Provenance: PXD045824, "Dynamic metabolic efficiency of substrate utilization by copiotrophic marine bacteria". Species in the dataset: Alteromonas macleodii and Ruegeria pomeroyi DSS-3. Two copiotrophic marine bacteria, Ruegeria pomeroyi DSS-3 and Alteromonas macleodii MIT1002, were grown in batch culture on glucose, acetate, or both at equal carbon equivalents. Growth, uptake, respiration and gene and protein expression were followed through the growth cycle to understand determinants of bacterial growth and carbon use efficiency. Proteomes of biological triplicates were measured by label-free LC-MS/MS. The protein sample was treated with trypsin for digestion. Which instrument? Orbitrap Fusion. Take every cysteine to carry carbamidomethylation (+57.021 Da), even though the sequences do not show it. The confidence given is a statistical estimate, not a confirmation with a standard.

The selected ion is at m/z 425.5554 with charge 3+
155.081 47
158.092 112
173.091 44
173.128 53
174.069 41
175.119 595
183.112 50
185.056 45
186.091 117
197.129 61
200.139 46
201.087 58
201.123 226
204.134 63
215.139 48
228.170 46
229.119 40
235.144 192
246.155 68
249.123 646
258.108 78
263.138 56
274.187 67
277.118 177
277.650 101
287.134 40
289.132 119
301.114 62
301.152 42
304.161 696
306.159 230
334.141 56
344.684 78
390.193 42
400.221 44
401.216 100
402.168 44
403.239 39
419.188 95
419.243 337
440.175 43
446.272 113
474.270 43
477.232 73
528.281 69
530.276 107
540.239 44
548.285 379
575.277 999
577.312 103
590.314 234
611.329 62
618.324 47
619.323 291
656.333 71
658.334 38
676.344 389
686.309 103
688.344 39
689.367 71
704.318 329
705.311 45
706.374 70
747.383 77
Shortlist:
* VKGDQAGAEIMR (prob. 99%)
Elemental formula: C52H91N17O18S
Precursor mass error: -0.4 ppm
Cleavages seen: 9 of 11
Protein match: L-aspartate oxidase (SPO3244, Q5LNG1)
Residues: 126-137
Taxon: Ruegeria pomeroyi
Assigned peaks: 158.09 [y1-NH3]; 175.12 [y1]; 228.17 [b2]; 258.11 [GAE internal]; 289.13 [y2-NH3]; 301.11 [GDQ internal]; 301.15 [KGD internal]; 306.16 [y2]; 400.22 [b4]; 419.24 [y3]; 528.28 [b5]; 530.28 [y4-H2O]; 548.29 [y4]; 619.32 [y5]; 656.33 [b7]; 658.33 [y6-H2O]; 676.34 [y6]; 747.38 [y7]